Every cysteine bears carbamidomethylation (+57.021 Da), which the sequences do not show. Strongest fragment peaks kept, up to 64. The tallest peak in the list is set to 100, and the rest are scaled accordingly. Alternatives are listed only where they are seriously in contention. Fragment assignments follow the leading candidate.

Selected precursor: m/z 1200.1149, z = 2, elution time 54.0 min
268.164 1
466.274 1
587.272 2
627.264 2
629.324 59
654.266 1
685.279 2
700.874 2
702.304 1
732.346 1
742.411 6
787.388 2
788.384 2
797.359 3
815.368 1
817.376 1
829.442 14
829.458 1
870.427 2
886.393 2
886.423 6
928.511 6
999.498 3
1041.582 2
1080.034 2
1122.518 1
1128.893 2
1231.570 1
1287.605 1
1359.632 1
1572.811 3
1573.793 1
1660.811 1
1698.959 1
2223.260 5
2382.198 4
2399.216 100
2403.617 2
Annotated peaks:
- 629.32: y(5)
- 742.41: y(6) +I
- 829.44: y(7) +S
- 928.51: y(8) +V
- 1041.58: y(9) +I
- 700.87: y(12)++ +CQA
- 587.27: b(6)
- 702.30: b(7) +D
- 815.37: b(8) +I
- 886.42: b(9) +A
- 999.50: b(10) +L
- 1287.61: b(12) +CQ
- 797.36: b(8)-H2O
- 787.39: a(8)
- 2399.22: precursor
Plausible peptides:
1. AGLETDDIALCQAIVSIPIDER [99%]
Mods: only the fixed ones
Chemical formula: C102H171N27O37S
Monoisotopic mass: 2398.2050 Da
Precursor error: +4.3 ppm
Cleavages seen: 11 of 21
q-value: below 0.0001
From protein: LasT-family rRNA methylase (CCNA_02605, A0A0H3CB27)
Location: 126-147
Observed mass: 2398.215 Da

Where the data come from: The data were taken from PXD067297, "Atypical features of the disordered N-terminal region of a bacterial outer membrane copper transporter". Derived from Caulobacter vibrioides NA1000. The protease used was trypsin. The peptides were measured on timsTOF Pro.